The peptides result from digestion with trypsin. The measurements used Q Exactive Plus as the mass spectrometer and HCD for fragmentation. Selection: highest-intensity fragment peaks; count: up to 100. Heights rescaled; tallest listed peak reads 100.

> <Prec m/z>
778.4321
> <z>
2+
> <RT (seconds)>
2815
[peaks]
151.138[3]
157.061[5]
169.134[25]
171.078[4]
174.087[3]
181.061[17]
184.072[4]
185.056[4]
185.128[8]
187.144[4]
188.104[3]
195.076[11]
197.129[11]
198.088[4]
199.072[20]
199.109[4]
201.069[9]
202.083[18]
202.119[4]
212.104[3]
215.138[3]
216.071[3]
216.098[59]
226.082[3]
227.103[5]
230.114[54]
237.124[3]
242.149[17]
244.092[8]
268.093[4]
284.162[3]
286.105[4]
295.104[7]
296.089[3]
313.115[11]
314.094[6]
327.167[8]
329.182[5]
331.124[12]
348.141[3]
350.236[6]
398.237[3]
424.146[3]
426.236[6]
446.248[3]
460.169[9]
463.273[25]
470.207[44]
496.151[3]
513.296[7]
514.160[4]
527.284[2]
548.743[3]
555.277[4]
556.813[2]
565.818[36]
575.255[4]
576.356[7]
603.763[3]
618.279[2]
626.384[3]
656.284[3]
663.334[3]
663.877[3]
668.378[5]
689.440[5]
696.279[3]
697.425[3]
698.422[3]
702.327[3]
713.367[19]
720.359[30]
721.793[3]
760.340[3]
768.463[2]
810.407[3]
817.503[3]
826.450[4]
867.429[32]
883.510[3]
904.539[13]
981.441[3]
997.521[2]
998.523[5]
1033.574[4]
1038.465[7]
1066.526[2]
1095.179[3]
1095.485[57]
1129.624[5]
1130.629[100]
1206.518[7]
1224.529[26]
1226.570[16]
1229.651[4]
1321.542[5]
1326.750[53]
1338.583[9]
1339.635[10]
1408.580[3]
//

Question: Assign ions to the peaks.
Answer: y10 1130.63, b2 230.11, y12 1326.75, y10^2 565.82, b8 867.43, y4 463.27, y8 904.54, b3 327.17, y5 576.36, b4 426.24, y6 689.44, int. SQL 329.18, a2 202.12, int. PESQL 555.28, b12-18 1229.65, y9 1033.57, b2-18 212.10, y4-17 446.25, a4 398.24, y7 817.50, y12^2 663.88, y10-18^2 556.81

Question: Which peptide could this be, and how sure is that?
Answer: TQPVPESQLLPGQR(+6), 0.99

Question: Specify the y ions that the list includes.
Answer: y4, y5, y6, y7, y8, y9, y10 and y12.

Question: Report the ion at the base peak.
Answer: The m/z 1130.629 peak is y10, meaning the last 10 residues (PESQLLPGQR), charge 1+.

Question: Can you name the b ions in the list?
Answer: b2, b3, b4 and b8.

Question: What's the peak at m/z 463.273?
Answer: The peak at m/z 463.273 is the ion y4, which here means the last 4 residues (PGQR), charge 1+.